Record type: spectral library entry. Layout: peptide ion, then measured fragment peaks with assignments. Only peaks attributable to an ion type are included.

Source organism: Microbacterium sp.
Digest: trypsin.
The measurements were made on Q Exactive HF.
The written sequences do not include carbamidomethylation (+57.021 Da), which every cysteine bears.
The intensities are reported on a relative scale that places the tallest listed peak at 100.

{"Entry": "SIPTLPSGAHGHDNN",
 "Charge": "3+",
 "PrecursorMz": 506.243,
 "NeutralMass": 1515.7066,
 "mz_array": [110.07, 133.06, 171.11, 173.13, 181.10, 187.14, 197.13, 199.11, 201.12, 215.14, 230.08, 294.18, 312.19, 313.15, 450.21, 499.19, 503.21, 556.21, 693.28, 891.34, 908.36, 987.42, 988.40, 1005.42],
 "intensity_array": [9.8, 8.7, 19.5, 100.0, 48.2, 15.5, 1.6, 24.9, 8.7, 2.1, 2.4, 15.6, 4.6, 1.6, 2.1, 1.8, 1.8, 2.4, 2.6, 1.9, 2.8, 1.9, 9.1, 23.9],
 "ion": ["imm(H)", "y1", "internal-PT-28", "a2", "internal-PT-18", "internal-TL-28", "internal-TL-18", "internal-PT", "b2", "internal-TL", "y2-17", "internal-IPT-18", "internal-IPT", "internal-PSGA", "internal-PSGAH", "y4", "y10^2", "y5", "y6", "y9-17", "y9", "y10-18", "y10-17", "y10"]}
Confidence in the match: very high, 99%

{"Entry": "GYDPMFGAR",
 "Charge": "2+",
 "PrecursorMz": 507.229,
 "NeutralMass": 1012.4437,
 "mz_array": [104.05, 120.08, 136.08, 175.12, 185.09, 193.10, 201.11, 213.09, 221.09, 229.10, 279.10, 303.18, 336.12, 450.25, 581.29, 678.34, 793.37],
 "intensity_array": [7.6, 2.5, 41.6, 11.9, 2.6, 100.0, 10.7, 11.8, 29.2, 7.3, 3.7, 8.7, 3.3, 25.9, 17.6, 77.1, 13.9],
 "ion": ["imm(M)", "imm(F)", "imm(Y)", "y1", "internal-DP-28", "a2", "internal-PM-28", "internal-DP", "b2", "internal-PM", "internal-YD", "y3", "b3", "y4", "y5", "y6", "y7"]}
Confidence in the match: very high, 99%